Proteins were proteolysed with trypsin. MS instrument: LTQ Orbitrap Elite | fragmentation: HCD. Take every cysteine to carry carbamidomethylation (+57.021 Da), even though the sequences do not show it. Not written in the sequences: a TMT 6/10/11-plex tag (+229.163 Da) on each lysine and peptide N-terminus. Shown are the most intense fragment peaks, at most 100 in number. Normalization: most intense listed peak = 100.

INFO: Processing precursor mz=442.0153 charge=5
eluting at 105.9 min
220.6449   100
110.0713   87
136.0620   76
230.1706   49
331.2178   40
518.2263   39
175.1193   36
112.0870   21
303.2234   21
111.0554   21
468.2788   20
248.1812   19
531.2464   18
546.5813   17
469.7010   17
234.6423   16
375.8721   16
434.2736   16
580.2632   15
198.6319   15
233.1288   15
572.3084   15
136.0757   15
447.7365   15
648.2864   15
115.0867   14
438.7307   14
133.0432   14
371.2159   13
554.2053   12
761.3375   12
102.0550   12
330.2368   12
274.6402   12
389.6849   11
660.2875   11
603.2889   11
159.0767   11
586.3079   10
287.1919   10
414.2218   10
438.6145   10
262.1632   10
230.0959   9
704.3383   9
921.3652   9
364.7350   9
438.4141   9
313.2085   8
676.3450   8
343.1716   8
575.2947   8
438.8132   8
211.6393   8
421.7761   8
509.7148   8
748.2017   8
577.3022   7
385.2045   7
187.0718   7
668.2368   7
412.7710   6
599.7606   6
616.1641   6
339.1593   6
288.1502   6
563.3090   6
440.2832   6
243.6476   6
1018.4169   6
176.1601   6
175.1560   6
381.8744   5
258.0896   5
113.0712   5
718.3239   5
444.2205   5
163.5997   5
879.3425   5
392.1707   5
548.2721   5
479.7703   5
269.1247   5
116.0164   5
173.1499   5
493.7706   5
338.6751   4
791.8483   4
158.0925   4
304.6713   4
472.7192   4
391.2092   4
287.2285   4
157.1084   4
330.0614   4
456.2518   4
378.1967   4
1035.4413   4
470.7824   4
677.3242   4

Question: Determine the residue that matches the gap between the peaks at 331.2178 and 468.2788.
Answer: Gap: 137.0610 | Match: histidine (H) | Residue mass: 137.0589

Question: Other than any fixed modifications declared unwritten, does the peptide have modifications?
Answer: No modification to report.

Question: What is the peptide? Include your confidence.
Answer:
1. THTGERPYPCTECGRR: almost certain

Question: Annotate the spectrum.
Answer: 175.1193 (y_1); 548.2721 (y_4); 274.6402 (y_4(2+)); 677.3242 (y_5); 339.1593 (y_5(2+)); 389.6849 (y_6(2+)); 469.7010 (y_7(2+)); 1035.4413 (y_8); 518.2263 (y_8(2+)); 599.7606 (y_9(2+)); 648.2864 (y_10(2+)); 546.5813 (y_13(3+)); 580.2632 (y_14(3+)); 331.2178 (b_1); 468.2788 (b_2); 234.6423 (b_2(2+)); 378.1967 (b_5(2+)); 456.2518 (b_6(2+)); 586.3079 (b_8(2+)); 391.2092 (b_8(3+)); 157.1084 (y_1-H2O); 158.0925 (y_1-NH3); 313.2085 (y_2-H2O); 371.2159 (y_3-NH3); 531.2464 (y_4-NH3); 660.2875 (y_5-NH3); 761.3375 (y_6-NH3); 921.3652 (y_7-NH3); 1018.4169 (y_8-NH3); 509.7148 (y_8-NH3(2+)); 304.6713 (b_4-H2O(2+)); 447.7365 (b_6-NH3(2+)); 577.3022 (b_8-H2O(2+)); 303.2234 (a_1); 440.2832 (a_2); 438.4141 (p-H2O(5+)); 438.6145 (p-NH3(5+)); 159.0767 (TG internal); 187.0718 (GE internal); 230.0959 (PC-CO internal); 258.0896 (PC internal); 343.1716 (GER internal); 444.2205 (TGER internal); 102.0550 (imm(E)); 110.0713 (imm(H)); 112.0870 (imm(R-NH3)); 133.0432 (imm(C(cam))); 136.0757 (imm(Y)); 230.1706 (cleaved tag); 438.8132 (p-NH3(5+) 13C)